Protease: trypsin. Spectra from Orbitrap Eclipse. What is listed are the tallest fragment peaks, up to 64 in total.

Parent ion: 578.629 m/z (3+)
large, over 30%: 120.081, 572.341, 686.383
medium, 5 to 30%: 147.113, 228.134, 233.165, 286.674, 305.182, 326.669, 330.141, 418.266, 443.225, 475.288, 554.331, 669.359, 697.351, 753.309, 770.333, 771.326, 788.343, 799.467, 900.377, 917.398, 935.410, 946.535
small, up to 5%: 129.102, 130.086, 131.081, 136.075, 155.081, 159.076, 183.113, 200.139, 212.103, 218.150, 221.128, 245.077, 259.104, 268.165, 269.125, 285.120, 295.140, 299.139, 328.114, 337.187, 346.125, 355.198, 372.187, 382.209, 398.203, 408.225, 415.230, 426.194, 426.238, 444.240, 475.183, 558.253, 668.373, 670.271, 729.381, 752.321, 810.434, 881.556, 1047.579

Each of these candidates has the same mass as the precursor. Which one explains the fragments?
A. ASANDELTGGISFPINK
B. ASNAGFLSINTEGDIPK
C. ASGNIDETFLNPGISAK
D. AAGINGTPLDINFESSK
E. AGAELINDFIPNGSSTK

Choice C (ASGNIDETFLNPGISAK). Counting the matched b and y ions gives 3 for A, 2 for B, 17 for C, 1 for D and 2 for E.

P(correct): 0.99
Interpreted peaks:
- immonium F, 120.08
- y1-18, 129.10
- y1-17, 130.09
- a2, 131.08
- y1, 147.11
- int PG, 155.08
- b2, 159.08
- y2-18, 200.14
- int NP, 212.10
- y2, 218.15
- int NI, 228.13
- int DE, 245.08
- int SGN, 259.10
- int PGI, 268.17
- int NPG, 269.13
- y6(2+), 286.67
- y3, 305.18
- int DET-18, 328.11
- b4, 330.14
- int DET, 346.13
- int PGIS, 355.20
- int SGNI, 372.19
- int LNPG, 382.21
- a5, 415.23
- y4, 418.27
- b5-17, 426.19
- int PGISA, 426.24
- b5, 443.23
- y5, 475.29
- y6-18, 554.33
- b6, 558.25
- y6, 572.34
- y7-18, 668.37
- y7-17, 669.36
- b7-17, 670.27
- y7, 686.38
- b8-18, 770.33
- b8, 788.34
- y8, 799.47
- b9-18, 917.40
- b9, 935.41
- y9, 946.54
- y10, 1047.58